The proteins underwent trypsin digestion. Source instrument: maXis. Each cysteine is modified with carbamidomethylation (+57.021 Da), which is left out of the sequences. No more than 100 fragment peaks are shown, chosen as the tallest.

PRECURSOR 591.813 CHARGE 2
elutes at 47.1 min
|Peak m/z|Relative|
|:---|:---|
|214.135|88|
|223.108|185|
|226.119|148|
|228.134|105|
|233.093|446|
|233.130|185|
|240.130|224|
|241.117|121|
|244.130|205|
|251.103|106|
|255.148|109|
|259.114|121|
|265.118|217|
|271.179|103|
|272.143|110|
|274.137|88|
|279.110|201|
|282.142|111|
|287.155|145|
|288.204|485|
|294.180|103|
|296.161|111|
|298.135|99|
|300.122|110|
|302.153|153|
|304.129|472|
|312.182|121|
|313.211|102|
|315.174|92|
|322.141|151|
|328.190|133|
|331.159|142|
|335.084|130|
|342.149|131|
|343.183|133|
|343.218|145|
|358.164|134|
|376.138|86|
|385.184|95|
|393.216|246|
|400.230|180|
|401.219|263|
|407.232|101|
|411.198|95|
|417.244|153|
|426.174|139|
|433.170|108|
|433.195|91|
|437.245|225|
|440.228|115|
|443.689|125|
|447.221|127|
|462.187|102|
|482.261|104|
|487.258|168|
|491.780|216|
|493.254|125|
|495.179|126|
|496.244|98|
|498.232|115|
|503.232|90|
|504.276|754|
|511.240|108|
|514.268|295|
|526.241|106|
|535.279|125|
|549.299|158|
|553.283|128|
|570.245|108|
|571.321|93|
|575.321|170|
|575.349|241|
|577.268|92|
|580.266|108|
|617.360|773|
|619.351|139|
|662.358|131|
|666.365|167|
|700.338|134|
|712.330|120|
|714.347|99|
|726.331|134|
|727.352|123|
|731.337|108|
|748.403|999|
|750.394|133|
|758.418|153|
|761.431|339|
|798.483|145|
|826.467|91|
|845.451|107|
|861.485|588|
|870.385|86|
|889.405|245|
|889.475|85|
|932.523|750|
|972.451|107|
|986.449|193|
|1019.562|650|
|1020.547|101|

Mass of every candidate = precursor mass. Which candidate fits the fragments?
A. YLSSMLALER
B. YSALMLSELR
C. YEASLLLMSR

Best fit: B
Matched b and y ions per candidate: 2 for A, 10 for B and 2 for C.

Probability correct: 0.99
Assignments: {"y2": 288.204, "y3": 417.244, "y4": 504.276, "y5": 617.360, "y6": 748.403, "y7": 861.485, "y8": 932.523, "y9": 1019.562, "b2": 251.103, "b3": 322.141, "y2-NH3": 271.179, "y4-NH3": 487.258, "b2-H2O": 233.093, "b3-H2O": 304.129, "a2": 223.108}